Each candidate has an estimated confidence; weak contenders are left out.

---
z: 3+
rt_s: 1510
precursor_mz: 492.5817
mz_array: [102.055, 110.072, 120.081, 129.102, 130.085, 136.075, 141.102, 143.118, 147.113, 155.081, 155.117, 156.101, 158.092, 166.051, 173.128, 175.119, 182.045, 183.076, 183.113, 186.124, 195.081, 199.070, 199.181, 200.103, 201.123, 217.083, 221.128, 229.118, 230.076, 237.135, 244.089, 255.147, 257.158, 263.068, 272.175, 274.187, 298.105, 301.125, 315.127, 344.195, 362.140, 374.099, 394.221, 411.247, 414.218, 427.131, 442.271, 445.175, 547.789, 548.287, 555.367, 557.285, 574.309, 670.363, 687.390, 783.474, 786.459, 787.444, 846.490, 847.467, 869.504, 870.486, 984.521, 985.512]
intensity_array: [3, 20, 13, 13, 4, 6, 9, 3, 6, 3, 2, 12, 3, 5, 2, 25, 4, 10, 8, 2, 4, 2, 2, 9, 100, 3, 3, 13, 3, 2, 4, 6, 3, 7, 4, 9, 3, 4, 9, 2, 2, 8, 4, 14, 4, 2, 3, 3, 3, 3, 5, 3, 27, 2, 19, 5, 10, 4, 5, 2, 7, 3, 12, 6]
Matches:
* DIAQDM(ox)VLYHVR - 99%
Modifications: oxidation on M6; Molecular formula: C64H102N18O20S; Matched intensity: 60%; Cleavages seen: 7 of 11; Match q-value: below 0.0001; Precursor neutral mass: 1474.723 Da
Ion assignments: y1 (175.119); y2 (274.187); y3 (411.247); y4 (574.309); y5 (687.390); y5(2+) (344.195); y6 (786.459); b2 (229.118); y1-NH3 (158.092); y2-NH3 (257.158); y3-NH3 (394.221); y4-NH3 (557.285); y5-NH3 (670.363); y8-CH4SO (984.521); a2 (201.123); AQ internal (200.103); HV internal (237.135); DM(ox) internal (263.068); AQD internal (315.127); DM(ox)V internal (362.140); immonium H (110.072); immonium Y (136.075)

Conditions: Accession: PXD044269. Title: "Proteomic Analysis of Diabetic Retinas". The origin of the sample is Mus musculus. Sample details: strain: C57BL/6J; material: retina; extract: global proteome (no glycan enrichment). Proteins were digested with trypsin. Spectra from LTQ Orbitrap Velos, fragmentation method HCD.